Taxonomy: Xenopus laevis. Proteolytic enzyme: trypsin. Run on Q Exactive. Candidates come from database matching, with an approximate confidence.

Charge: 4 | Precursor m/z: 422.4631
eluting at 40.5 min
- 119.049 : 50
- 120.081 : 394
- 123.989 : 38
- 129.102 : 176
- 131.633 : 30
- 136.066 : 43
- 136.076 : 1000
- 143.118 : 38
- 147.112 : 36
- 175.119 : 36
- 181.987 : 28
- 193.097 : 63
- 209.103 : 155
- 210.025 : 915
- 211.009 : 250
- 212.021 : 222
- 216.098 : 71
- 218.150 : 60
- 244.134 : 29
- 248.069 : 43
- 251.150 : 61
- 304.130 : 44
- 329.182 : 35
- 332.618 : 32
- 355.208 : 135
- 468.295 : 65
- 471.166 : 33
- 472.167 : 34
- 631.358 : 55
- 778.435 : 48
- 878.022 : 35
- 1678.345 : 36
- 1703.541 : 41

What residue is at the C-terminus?
K (lysine).

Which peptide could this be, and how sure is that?
1. ISQLGYSC(+57.02)FYIHAK, 99%

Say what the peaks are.
m/z 147.11: y1 +K
m/z 218.15: y2 +A
m/z 355.21: y3 +H
m/z 468.30: y4 +I
m/z 631.36: y5 +Y
m/z 778.44: y6 +F
m/z 329.18: b3 +ISQ
m/z 129.10: y1-H2O
m/z 209.10: int. HA
m/z 216.10: int. SQ
m/z 248.07: int. SC(+57.02)
m/z 251.15: int. IH
m/z 471.17: int. C(+57.02)FY
m/z 120.08: Imm-F
m/z 136.08: Imm-Y